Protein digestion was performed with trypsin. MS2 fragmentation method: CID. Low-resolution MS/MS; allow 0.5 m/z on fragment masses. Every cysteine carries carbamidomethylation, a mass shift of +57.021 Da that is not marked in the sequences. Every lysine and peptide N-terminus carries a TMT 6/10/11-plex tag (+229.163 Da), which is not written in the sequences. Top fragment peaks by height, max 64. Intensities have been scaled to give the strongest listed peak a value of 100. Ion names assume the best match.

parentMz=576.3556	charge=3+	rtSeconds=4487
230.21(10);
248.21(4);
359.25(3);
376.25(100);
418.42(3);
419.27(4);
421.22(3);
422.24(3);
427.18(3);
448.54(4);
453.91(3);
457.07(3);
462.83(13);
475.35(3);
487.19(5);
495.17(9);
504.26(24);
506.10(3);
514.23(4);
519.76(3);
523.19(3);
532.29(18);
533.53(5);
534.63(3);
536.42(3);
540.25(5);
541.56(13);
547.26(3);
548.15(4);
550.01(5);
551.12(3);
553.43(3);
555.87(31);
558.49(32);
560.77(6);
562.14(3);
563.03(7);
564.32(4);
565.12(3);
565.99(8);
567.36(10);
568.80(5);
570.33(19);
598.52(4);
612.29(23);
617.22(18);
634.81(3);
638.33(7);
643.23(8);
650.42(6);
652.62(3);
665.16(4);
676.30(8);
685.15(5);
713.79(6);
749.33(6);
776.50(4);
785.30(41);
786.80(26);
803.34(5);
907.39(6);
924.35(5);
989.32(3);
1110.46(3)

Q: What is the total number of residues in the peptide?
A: Residue count: 10.

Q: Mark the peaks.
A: 376.25 y1, 427.18 b5^2, 462.83 b6^2, 504.26 y2, 555.87 b7^2, 570.33 parent-H2O^3, 612.29 b8^2, 617.22 y3, 676.30 b9^2, 785.30 y4-H2O, 803.34 y4, 1110.46 b7

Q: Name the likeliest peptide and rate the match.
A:
1) ARPLWAWLQK: confident, 99%

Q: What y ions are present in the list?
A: y1, y2, y3 and y4.